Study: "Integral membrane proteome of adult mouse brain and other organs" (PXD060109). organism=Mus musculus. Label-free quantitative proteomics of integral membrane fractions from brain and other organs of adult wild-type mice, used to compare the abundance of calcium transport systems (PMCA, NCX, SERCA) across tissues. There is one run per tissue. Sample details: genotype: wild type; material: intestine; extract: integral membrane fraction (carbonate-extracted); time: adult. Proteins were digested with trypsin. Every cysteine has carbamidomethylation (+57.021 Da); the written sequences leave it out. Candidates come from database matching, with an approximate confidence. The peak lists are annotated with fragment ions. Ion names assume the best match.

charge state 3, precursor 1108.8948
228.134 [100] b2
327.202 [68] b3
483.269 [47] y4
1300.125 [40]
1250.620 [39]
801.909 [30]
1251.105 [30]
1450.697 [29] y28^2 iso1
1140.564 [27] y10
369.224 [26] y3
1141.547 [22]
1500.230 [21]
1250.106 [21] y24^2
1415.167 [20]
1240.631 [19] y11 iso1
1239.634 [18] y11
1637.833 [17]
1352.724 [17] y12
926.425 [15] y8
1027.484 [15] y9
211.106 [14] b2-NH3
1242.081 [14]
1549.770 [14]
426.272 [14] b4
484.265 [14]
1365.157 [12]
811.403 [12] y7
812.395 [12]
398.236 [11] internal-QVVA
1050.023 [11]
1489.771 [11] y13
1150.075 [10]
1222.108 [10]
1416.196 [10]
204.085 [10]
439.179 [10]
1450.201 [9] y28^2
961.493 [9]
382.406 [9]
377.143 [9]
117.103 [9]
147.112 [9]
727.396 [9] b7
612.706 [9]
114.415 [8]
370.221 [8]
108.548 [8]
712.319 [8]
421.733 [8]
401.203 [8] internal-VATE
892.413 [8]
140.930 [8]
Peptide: VQVVATEVGGSSLSSTADFHLVLTDVNDNPPR, strong
PTMs: none
Elemental formula: C143H230N40O51
Monoisotopic mass: 3323.6634 Da
Explained intensity: 52%
Backbone bonds with an ion: 14 of 31
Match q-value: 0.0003
Source protein: Cadherin-17 (Cdh17, Q9R100)
Protein's organism: Mus musculus
Observed mass: 3323.663 Da